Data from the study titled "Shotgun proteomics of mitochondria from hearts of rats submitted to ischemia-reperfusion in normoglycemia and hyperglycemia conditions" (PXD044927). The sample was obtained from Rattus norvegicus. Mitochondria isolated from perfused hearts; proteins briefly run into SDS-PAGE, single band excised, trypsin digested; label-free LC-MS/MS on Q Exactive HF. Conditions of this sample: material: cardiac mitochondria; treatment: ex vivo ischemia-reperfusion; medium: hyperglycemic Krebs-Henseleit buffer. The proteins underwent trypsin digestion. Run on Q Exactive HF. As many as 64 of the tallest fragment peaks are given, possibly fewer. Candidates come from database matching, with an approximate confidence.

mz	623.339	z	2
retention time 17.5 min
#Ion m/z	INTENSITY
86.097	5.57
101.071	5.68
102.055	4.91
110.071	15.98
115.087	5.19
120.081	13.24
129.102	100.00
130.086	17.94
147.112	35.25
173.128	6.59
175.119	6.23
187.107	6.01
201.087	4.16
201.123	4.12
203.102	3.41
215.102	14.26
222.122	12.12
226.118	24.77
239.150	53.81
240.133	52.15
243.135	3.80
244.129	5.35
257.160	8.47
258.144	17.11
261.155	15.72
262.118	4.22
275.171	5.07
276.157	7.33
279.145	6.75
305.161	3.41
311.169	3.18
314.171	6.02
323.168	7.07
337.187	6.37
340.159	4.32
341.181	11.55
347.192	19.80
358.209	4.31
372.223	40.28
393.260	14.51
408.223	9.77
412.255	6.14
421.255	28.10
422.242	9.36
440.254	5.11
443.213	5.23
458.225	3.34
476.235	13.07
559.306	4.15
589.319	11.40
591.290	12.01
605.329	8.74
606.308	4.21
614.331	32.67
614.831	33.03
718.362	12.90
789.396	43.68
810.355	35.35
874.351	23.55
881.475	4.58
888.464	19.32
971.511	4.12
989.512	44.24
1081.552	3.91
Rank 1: QKTVAELEAEK
Probability: 99%
Alternative assignments: none found
Calculated mass: 1244.6612 Da
Bonds covered: 10 of 10
Source protein: proton-translocating NAD(P)(+) transhydrogenase (Nnt, A0A8I6A0P0)
Location: 507-517
Measured neutral mass: 1244.663 Da
Peak annotations: {"86.097": "immonium L/I", "101.071": "a1", "102.055": "immonium E", "129.102": "y1-H2O", "130.086": "y1-NH3", "147.112": "y1", "173.128": "internal-TV-CO", "201.087": "internal-AE", "201.123": "internal-TV", "239.150": "b2-H2O", "240.133": "b2-NH3", "243.135": "internal-EL", "257.160": "b2", "258.144": "y2-H2O", "276.157": "y2", "314.171": "internal-AEL", "341.181": "b3-NH3", "347.192": "y3", "358.209": "b3", "440.254": "b4-NH3", "443.213": "internal-AELE", "458.225": "y4-H2O", "476.235": "y4", "559.306": "y10(2+)", "589.319": "y5", "614.331": "p-H2O(2+)", "614.831": "p-H2O(2+)+i", "718.362": "y6", "789.396": "y7", "881.475": "b8-H2O", "888.464": "y8", "971.511": "y9-H2O", "989.512": "y9", "1081.552": "b10-H2O"}